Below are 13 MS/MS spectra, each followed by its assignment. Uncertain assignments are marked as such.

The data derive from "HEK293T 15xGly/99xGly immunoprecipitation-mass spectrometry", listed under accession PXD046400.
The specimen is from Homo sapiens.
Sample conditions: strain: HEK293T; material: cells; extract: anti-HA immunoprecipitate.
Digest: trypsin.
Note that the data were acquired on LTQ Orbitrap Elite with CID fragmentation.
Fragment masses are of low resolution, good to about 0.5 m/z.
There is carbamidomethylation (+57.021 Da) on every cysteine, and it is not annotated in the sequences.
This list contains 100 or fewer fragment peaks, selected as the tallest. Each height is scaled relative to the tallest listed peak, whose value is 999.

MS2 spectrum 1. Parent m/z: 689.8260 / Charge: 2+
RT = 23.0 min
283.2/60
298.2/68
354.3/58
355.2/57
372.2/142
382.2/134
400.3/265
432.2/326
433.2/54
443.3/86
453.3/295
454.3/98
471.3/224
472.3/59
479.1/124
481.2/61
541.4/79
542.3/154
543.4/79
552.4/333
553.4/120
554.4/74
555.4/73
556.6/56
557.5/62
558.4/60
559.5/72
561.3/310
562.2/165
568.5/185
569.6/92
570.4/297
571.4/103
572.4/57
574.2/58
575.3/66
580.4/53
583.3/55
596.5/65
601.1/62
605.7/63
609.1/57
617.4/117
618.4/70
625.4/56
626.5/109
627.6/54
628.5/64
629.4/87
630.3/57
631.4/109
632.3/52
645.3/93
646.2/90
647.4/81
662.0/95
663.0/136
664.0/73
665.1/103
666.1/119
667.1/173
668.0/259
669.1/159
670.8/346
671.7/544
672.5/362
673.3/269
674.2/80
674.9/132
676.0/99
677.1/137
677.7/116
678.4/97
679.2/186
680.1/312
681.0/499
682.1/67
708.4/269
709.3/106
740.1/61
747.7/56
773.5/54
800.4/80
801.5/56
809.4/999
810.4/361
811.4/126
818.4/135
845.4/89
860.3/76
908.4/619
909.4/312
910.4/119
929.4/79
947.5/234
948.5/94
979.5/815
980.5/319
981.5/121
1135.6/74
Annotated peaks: 432.2 = y3 +PCR; 561.3 = y4 +E; 708.4 = y5 +M[Oxidation]; 809.4 = y6 +T; 908.4 = y7 +V; 979.5 = y8 +A; 1135.6 = y10 +GV; 568.5 = y10²⁺; 400.3 = b5; 471.3 = b6 +A; 570.4 = b7 +V; 818.4 = b9 +TM[Oxidation]; 947.5 = b10 +E; 283.2 = b4-H2O; 382.2 = b5-H2O; 453.3 = b6-H2O; 552.4 = b7-H2O; 800.4 = b9-H2O; 929.4 = b10-H2O; 372.2 = a5; 443.3 = a6; 542.3 = a7; 681.0 = prec-H2O²⁺; 433.2 = y3 13C; 454.3 = b6-H2O 13C; 472.3 = b6 13C; 553.4 = b7-H2O 13C; 571.4 = b7 13C; 709.3 = y5 13C; 810.4 = y6 13C; 909.4 = y7 13C; 948.5 = b10 13C; 980.5 = y8 13C
Top hit: SGVGVAVTM[Oxidation]EPCR
Posterior probability: 99%
Precursor error: -0.5 ppm; Protein: Kelch-like ECH-associated protein 1 (KEAP1, Q14145); Protein's organism: Homo sapiens

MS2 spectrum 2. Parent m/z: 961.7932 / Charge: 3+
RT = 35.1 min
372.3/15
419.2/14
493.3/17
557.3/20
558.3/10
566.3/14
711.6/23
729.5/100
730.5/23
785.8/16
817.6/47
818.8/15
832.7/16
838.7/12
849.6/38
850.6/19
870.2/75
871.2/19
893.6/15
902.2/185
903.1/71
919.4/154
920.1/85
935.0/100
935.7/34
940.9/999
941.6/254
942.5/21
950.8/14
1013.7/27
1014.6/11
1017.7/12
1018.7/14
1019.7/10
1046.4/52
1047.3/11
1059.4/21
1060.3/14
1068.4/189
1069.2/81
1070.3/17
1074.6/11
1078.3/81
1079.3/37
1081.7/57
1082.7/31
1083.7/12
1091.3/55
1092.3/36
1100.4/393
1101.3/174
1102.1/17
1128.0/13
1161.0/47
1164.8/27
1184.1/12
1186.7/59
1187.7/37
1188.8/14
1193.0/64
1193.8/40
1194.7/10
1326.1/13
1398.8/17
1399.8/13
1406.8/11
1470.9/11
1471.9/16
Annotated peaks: 729.5 = y6; 1186.7 = y10; 902.2 = y15²⁺; 1100.4 = y19²⁺; 1193.0 = y21²⁺ +GK; 1081.7 = b10; 849.6 = b15²⁺; 1078.3 = b19²⁺; 730.5 = y6 13C; 1082.7 = b10 13C; 1187.7 = y10 13C
Top hit: [Gln->pyro-Glu]-QM[Oxidation]LQGKPLADTM[Oxidation]RPDTLQDYFGQSK
Posterior probability: 90%
Precursor error: -0.0 ppm; Protein: ATPase WRNIP1 (WRNIP1, Q96S55); Protein's organism: Homo sapiens

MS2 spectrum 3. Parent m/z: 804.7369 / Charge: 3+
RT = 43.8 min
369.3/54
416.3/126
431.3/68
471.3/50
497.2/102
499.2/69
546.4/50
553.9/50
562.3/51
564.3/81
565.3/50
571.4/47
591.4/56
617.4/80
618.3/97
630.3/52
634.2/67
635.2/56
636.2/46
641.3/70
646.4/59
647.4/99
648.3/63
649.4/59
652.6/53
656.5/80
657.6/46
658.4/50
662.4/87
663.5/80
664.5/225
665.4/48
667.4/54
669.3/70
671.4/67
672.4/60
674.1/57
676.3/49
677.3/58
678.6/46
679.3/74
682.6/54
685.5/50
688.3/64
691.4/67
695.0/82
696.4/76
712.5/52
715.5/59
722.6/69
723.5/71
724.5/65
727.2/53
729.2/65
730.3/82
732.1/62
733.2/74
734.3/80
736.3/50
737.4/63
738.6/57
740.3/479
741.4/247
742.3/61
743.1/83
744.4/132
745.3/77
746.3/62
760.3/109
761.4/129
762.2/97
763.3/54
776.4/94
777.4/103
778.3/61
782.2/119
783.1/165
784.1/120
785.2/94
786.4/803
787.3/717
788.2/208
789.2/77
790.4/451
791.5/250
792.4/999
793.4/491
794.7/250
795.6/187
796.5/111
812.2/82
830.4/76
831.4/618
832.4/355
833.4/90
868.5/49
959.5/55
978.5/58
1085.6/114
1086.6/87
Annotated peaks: 734.3 = y7; 831.4 = y8 +P; 416.3 = y8²⁺; 959.5 = y9 +Q; 792.4 = b7; 1085.6 = b10 +PPV; 664.5 = y13²⁺ or b6; 793.4 = b7 13C; 832.4 = y8 13C; 1086.6 = b10 13C
Top hit: EVPPQLQPPVPEAAQPSPSAGCR
Posterior probability: 90%
Precursor error: -0.6 ppm; Protein: Calpain-15 (CAPN15, O75808); Protein's organism: Homo sapiens

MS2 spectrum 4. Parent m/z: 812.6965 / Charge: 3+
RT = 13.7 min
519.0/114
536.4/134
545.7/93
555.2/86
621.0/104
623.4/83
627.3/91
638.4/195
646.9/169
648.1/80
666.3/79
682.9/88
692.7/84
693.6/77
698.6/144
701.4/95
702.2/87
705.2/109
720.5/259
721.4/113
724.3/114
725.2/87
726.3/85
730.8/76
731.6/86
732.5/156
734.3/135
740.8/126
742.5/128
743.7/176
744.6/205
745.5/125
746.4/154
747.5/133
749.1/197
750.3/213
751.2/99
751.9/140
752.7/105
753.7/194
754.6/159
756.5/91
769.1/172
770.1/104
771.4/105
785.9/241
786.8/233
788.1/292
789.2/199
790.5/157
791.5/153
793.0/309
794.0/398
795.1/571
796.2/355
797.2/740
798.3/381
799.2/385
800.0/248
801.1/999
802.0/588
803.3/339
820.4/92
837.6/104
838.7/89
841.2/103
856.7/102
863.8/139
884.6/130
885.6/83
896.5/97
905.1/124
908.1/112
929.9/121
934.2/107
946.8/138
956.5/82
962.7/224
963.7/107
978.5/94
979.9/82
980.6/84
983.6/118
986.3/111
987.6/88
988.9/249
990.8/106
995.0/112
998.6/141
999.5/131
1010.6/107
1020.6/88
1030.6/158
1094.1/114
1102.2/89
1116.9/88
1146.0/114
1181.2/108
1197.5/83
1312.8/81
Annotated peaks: 536.4 = y5; 623.4 = y6 +S; 797.2 = y8 +SS; 884.6 = y9 +S; 998.6 = y10 +N; 1197.5 = y12 +AQ; 794.0 = y16²⁺; 820.4 = b16²⁺; 1102.2 = b22²⁺; 798.3 = y8 13C; 885.6 = y9 13C
Top hit: SSGNDPKYSTTTAQNSSSSSSQSK
Posterior probability: 99%
Precursor error: -0.3 ppm; Protein: DNA-dependent metalloprotease SPRTN (SPRTN, Q9H040); Protein's organism: Homo sapiens

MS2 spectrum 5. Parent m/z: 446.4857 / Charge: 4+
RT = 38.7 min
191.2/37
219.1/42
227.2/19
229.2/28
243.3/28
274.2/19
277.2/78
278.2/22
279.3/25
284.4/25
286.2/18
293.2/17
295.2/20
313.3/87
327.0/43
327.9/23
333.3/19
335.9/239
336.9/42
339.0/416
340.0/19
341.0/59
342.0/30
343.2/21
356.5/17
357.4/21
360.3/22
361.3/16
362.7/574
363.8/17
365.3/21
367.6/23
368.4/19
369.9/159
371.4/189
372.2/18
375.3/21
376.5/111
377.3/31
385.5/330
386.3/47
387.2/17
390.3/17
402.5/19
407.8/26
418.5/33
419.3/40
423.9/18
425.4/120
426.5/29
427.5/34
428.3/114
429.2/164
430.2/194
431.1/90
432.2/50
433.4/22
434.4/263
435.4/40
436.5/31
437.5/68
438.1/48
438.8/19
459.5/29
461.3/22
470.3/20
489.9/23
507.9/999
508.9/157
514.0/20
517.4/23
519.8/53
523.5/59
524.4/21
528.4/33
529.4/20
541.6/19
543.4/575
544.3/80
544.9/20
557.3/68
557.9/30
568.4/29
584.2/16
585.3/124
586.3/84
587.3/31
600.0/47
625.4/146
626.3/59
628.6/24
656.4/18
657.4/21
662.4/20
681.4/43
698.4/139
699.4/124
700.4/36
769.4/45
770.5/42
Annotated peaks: 625.4 = y5; 313.3 = y5²⁺; 369.9 = y6²⁺ +I; 434.4 = y7²⁺ +E; 507.9 = y8²⁺ +F; 339.0 = y8³⁺; 543.4 = y9²⁺ +A; 362.7 = y9³⁺; 585.3 = b6; 698.4 = b7 +L; 769.4 = b8 +A; 385.5 = b8²⁺; 626.3 = y5 13C
Top hit: NGKDLGLAFEIPPHM[Oxidation]K
Posterior probability: 98%
Precursor error: +0.1 ppm; Protein: ATP-dependent RNA helicase DDX1 (DDX1, Q92499); Protein's organism: Homo sapiens

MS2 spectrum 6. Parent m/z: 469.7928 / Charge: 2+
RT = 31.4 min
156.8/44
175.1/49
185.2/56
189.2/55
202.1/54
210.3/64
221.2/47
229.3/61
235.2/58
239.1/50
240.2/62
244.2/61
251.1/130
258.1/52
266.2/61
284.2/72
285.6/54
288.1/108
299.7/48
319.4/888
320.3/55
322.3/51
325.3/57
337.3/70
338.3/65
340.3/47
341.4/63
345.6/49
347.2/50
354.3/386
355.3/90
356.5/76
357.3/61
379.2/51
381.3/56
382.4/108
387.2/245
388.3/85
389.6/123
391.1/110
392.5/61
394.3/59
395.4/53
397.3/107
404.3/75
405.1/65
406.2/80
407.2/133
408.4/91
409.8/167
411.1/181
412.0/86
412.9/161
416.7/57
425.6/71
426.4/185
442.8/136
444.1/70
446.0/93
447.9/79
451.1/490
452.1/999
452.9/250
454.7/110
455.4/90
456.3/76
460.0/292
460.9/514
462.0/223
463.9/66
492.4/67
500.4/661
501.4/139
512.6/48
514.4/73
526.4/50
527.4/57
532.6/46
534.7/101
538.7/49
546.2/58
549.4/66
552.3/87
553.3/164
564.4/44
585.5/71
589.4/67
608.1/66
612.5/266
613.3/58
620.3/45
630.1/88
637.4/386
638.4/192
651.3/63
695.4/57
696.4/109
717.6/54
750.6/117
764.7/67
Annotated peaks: 426.4 = y7²⁺; 514.4 = b5; 407.2 = y3-H2O; 288.1 = b3 or y2; 460.9 = prec-H2O²⁺
Top hit: SSLIIHLR
Posterior probability: 45%
Also possible: SSLLLHLR [45%]

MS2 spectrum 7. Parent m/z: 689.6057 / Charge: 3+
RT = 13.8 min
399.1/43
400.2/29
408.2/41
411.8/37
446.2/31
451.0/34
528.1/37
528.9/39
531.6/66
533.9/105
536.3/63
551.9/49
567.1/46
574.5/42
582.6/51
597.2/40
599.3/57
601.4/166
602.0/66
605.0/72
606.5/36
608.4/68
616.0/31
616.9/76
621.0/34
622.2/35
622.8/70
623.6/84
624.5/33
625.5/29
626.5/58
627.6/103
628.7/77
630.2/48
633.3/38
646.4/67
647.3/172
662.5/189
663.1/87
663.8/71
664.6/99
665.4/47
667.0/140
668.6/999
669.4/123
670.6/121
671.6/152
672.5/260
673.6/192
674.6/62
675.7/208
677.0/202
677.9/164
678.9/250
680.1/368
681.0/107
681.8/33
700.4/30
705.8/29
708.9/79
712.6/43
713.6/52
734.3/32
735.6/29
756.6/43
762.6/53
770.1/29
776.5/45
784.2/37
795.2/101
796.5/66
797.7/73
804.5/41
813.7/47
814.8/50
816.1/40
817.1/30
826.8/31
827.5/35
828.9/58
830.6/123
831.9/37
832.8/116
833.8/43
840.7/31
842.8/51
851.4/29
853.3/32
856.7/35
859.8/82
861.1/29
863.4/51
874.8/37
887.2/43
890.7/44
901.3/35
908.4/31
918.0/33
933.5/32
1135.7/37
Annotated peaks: 408.2 = y3 +TCK; 675.7 = y11²⁺; 859.8 = y14²⁺ +ETH; 830.6 = b14²⁺; 667.0 = y11-H2O²⁺; 795.2 = y6 or y13²⁺
Top hit: SDM[Oxidation]ETHM[Oxidation]AAEHCQVTCK
Posterior probability: 90%
Precursor error: -0.4 ppm; Protein: TRAF-type zinc finger domain-containing protein 1 (TRAFD1, O14545); Protein's organism: Homo sapiens

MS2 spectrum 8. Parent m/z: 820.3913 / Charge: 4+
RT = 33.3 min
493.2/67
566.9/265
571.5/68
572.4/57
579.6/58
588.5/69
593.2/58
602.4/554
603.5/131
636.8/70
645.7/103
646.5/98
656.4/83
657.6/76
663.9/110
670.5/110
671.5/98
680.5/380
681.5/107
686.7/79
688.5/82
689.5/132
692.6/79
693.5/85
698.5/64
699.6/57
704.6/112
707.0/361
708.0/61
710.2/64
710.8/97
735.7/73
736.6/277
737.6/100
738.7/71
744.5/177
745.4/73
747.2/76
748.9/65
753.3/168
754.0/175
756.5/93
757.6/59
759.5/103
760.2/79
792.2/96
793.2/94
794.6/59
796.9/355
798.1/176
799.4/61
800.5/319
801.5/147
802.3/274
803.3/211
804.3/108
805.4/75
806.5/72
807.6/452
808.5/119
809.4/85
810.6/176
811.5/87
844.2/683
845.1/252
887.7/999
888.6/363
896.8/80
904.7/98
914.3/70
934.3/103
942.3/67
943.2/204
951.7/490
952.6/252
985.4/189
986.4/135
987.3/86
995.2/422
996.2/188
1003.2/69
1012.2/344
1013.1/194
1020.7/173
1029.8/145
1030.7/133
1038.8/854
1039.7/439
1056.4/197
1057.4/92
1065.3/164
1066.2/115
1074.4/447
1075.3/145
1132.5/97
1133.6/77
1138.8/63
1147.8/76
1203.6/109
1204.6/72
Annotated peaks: 680.5 = y5; 800.5 = y14²⁺; 844.2 = y15²⁺ +S; 887.7 = y16²⁺ +S; 951.7 = y17²⁺ +Q; 995.2 = y18²⁺ +S; 1038.8 = y19²⁺ +S; 1074.4 = y20²⁺ +A; 1147.8 = y21²⁺ +F; 656.4 = b5; 985.4 = b8 +EEA; 566.9 = b9²⁺ +F; 1203.6 = b10 +A; 602.4 = b10²⁺; 689.5 = b12²⁺ +SS; 753.3 = b13²⁺ +Q; 796.9 = b14²⁺ +S; 904.7 = b16²⁺ +SQ; 1132.5 = b9 or b21²⁺; 681.5 = y5 13C; 986.4 = b8 13C; 1204.6 = b10 13C
Top hit: LQREEEEAFASSQSSQGAQSLTFSKFEEK
Posterior probability: 99%
Precursor error: -0.4 ppm; Protein: Rab5 GDP/GTP exchange factor (RABGEF1, Q9UJ41); Protein's organism: Homo sapiens

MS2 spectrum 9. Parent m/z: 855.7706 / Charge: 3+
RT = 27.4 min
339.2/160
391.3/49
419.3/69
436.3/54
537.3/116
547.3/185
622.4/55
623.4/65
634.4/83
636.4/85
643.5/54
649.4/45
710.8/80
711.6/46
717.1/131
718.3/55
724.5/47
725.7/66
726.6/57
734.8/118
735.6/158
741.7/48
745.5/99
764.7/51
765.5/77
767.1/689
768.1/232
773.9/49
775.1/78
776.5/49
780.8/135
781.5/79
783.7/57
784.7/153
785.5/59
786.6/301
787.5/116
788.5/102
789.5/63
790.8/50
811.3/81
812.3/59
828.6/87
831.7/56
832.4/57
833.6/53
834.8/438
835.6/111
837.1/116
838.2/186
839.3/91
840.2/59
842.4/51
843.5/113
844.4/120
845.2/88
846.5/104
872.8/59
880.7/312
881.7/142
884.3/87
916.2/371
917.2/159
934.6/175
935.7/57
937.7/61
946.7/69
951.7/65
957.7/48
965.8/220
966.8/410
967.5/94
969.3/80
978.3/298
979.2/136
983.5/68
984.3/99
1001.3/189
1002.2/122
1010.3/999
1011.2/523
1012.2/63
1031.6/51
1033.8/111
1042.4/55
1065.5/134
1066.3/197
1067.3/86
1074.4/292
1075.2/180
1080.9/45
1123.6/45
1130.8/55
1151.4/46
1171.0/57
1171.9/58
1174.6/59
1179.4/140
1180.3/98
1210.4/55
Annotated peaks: 623.4 = y5; 937.7 = y8 +KGE; 767.1 = y13²⁺; 880.7 = y16²⁺ +GAV; 916.2 = y17²⁺ +A; 966.8 = y18²⁺ +T; 1010.3 = y19²⁺ +S; 1074.4 = y20²⁺ +Q; 1179.4 = y22²⁺ +PI; 786.6 = y22³⁺; 419.3 = b4; 547.3 = b5 +Q; 634.4 = b6 +S; 934.6 = b10; 1033.8 = b11 +V; 1210.4 = b23²⁺; 846.5 = b9-NH3; 935.7 = b10 13C
Top hit: [Gln->pyro-Glu]-QPPIQSTAGAVPVRNEKGEISM[Oxidation]EK
Posterior probability: 99%
Precursor error: -0.2 ppm; Protein: Microfibrillar-associated protein 1 (MFAP1, P55081); Protein's organism: Homo sapiens

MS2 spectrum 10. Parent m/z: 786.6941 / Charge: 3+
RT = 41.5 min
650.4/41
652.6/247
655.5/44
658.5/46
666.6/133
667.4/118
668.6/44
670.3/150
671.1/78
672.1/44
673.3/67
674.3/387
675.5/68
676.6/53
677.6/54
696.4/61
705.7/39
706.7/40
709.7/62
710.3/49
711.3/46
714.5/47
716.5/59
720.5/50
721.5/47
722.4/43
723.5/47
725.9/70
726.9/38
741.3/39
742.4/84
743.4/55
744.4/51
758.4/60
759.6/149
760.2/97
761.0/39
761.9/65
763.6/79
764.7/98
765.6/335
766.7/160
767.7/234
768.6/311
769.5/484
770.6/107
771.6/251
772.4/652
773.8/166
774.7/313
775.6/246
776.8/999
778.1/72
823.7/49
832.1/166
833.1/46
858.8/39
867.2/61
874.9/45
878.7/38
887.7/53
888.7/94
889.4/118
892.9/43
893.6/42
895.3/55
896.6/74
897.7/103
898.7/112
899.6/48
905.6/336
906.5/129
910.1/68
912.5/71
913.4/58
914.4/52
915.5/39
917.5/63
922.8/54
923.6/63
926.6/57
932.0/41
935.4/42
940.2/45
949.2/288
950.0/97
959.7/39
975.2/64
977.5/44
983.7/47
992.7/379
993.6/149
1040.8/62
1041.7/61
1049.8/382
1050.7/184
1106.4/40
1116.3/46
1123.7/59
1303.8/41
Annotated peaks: 1303.8 = y11; 652.6 = y11²⁺; 905.6 = y15²⁺; 949.2 = y16²⁺ +S; 992.7 = y17²⁺ +S; 1049.8 = y18²⁺ +N; 767.7 = y13²⁺ or b13²⁺; 832.1 = y14²⁺ or b14²⁺
Top hit: M[Oxidation]LNSSFEDDPFFSESILAHR
Posterior probability: 99%
Precursor error: -1.2 ppm; Protein: Myeloid leukemia factor 1 (MLF1, P58340); Protein's organism: Homo sapiens

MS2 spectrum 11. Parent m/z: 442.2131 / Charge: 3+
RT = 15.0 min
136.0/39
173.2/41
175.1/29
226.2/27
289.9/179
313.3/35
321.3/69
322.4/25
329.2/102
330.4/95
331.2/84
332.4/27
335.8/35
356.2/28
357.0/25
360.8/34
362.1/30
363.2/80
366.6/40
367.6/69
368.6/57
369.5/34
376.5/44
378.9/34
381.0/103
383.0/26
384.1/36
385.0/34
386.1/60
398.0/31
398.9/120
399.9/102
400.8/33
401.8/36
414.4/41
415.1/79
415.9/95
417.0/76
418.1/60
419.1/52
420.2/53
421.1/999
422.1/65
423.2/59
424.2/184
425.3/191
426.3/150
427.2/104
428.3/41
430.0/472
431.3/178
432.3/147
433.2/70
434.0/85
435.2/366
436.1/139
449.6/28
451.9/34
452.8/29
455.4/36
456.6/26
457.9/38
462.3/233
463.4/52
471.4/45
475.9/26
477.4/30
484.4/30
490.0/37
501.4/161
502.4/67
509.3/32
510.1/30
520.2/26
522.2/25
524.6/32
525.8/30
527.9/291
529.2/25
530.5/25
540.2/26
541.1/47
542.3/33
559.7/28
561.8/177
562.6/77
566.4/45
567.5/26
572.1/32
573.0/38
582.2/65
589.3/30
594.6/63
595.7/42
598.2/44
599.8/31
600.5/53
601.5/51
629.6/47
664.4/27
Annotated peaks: 175.1 = y1 +R; 329.2 = y3 +PG; 430.0 = y4 +T; 501.4 = y5 +A; 289.9 = b5²⁺; 502.4 = y5 13C
Top hit: HGVHM[Oxidation]M[Oxidation]VATPGR
Posterior probability: 55%
Also possible: anything else [45%]

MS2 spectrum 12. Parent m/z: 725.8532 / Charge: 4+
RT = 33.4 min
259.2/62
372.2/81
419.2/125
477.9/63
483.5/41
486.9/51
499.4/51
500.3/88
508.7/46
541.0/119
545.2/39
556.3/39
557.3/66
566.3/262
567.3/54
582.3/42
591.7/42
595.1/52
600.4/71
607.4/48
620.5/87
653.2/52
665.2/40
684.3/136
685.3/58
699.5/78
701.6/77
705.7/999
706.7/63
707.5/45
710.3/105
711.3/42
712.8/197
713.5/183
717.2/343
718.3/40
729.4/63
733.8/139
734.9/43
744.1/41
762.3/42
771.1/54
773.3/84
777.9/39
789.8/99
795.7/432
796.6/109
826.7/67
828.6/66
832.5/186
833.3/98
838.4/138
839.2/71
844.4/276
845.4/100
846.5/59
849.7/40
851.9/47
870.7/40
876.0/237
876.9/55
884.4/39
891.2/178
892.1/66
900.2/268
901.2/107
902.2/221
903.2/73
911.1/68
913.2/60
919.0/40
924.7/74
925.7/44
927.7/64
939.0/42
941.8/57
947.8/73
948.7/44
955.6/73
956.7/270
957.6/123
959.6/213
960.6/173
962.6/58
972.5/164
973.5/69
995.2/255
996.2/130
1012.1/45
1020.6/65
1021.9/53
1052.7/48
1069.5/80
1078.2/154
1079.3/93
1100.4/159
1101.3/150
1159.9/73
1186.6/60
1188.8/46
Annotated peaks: 419.2 = y4; 566.3 = y5 +F; 729.4 = y6 +Y; 844.4 = y7 +D; 972.5 = y8 +Q; 1186.6 = y10 +TL; 777.9 = y13²⁺ +RPD; 902.2 = y15²⁺ +TM[Oxidation]; 959.6 = y16²⁺ +D; 995.2 = y17²⁺ +A; 1100.4 = y19²⁺ +PL; 733.8 = y19³⁺; 795.7 = y21³⁺ +GK; 838.4 = y22³⁺ +Q; 876.0 = y23³⁺ +L; 372.2 = b3-NH3; 500.3 = b4-NH3; 684.3 = b6-H2O; 567.3 = y5 13C; 845.4 = y7 13C; 973.5 = y8 13C
Top hit: QM[Oxidation]LQGKPLADTM[Oxidation]RPDTLQDYFGQSK
Posterior probability: 99%
Precursor error: -0.3 ppm; Protein: ATPase WRNIP1 (WRNIP1, Q96S55); Protein's organism: Homo sapiens

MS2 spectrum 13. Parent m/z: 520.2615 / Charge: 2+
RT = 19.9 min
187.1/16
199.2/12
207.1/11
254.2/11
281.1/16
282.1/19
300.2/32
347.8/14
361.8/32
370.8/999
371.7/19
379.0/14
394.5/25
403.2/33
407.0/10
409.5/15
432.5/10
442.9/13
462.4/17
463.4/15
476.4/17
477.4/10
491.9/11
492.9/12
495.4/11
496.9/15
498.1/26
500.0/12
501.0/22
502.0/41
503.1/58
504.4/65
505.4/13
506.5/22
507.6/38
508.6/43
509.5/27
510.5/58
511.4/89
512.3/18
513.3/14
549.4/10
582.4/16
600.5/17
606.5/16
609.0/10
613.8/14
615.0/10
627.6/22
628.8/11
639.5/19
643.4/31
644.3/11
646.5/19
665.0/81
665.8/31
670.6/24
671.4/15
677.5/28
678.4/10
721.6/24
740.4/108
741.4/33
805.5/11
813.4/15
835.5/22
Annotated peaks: no ion series assigned
Top hit: unidentified